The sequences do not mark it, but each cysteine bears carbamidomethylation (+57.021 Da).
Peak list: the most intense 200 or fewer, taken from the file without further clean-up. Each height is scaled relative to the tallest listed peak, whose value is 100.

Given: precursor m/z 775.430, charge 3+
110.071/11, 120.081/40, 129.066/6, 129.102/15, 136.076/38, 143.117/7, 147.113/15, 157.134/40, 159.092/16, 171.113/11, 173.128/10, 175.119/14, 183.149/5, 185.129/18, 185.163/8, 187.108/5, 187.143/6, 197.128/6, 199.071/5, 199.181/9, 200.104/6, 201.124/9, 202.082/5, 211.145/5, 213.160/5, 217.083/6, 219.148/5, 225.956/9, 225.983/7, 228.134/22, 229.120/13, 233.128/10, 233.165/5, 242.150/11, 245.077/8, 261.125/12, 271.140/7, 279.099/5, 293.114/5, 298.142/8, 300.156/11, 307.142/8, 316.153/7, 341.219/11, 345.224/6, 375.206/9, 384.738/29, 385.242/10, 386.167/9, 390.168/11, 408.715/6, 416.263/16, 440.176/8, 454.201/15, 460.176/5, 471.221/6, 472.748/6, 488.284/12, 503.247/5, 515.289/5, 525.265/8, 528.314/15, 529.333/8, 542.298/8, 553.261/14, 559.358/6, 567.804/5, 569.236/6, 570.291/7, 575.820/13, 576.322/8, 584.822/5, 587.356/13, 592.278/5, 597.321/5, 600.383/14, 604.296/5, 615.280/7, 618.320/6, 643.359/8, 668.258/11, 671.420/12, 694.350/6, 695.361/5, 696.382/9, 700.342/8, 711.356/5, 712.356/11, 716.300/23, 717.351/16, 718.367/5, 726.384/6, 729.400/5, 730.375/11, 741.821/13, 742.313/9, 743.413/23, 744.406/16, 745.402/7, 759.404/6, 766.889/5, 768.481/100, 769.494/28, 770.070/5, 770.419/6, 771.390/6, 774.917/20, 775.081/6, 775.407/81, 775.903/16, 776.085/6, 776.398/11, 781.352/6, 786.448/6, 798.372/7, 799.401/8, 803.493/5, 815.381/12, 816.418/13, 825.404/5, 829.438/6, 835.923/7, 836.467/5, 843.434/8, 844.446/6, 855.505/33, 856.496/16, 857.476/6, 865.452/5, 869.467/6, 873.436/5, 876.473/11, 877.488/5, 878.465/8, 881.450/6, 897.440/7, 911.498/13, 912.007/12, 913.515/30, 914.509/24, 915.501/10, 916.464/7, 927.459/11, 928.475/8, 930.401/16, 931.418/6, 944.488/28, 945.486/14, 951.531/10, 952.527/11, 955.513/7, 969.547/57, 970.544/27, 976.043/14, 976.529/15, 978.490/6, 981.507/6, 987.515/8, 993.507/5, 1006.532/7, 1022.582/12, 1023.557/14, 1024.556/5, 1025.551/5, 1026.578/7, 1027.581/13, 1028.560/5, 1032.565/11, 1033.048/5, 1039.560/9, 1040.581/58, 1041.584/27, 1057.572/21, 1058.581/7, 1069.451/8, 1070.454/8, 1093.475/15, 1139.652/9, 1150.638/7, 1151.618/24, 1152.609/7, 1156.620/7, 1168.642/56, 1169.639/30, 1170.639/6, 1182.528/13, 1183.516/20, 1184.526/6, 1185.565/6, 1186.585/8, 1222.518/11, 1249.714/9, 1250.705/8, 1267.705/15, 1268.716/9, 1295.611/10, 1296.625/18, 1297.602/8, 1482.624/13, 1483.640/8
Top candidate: AIDNGVFVQLVQANSPAALAGLR
Confidence: secure
Mods: none; Monoisotopic mass: 2323.2648 Da; Explained intensity: 44%; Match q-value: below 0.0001; Stretches of unproven order: A1-I2, N4-G5, A18-L19, G21-L22
Fragment assignments:
120.081 imm F
129.066 int. AG
143.117 int. GL-CO
157.134 a2+
171.113 int. GL
175.119 y1+
185.129 b2+
185.163 int. LV-CO
200.104 int. QA
202.082 int. NS
213.160 int. LV
228.134 int. VQ
242.150 int. QL
271.140 int. NGV
300.156 b3+
341.219 int. VQL
345.224 y3+
375.206 int. FVQ
384.738 y8++
385.242 y8++ iso1
386.167 int. DNGV
416.263 y4+
454.201 b5-NH3+
471.221 b5+
488.284 int. FVQL
542.298 a6+
553.261 b6-NH3+
570.291 b6+
575.820 y12-H2O++
576.322 y12-H2O++ iso1
584.822 y12++
600.383 y6+
671.420 y7+
717.351 b7+
768.481 y8+
799.401 b8-NH3+
816.418 b8+
855.505 y9+
927.459 b9-NH3+
944.488 b9+
945.486 b9+ iso1
951.531 y10-H2O+
952.527 y10-NH3+
969.547 y10+
970.544 y10+ iso1
1022.582 y11-H2O+
1023.557 y11-NH3+
1024.556 y11-NH3+ iso1
1025.551 y11-NH3+ iso2
1039.560 b10-H2O+
1040.581 y11+
1041.584 y11+ iso1
1057.572 b10+
1058.581 b10+ iso1
1150.638 y12-H2O+
1151.618 y12-NH3+
1156.620 b11+
1168.642 y12+
1169.639 y12+ iso1
1170.639 y12+ iso2
1249.714 y13-H2O+
1267.705 y13+
1268.716 y13+ iso1
Apparently also in the isolation window: LDSVESVLPYEYDVFDFCK, charge 3, m/z 775.69; its peaks: y1+ 147.113, b2+ 229.120, y2+ 307.142, b3+ 316.153, y4+ 569.236, y6+ 815.381, y7+ 930.401, y11+ 1482.624

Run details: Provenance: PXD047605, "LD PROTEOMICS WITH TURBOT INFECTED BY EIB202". Sample organism: Scophthalmus maximus. Proteins were cut into peptides with trypsin. MS/MS on Q Exactive HF, fragmentation by HCD.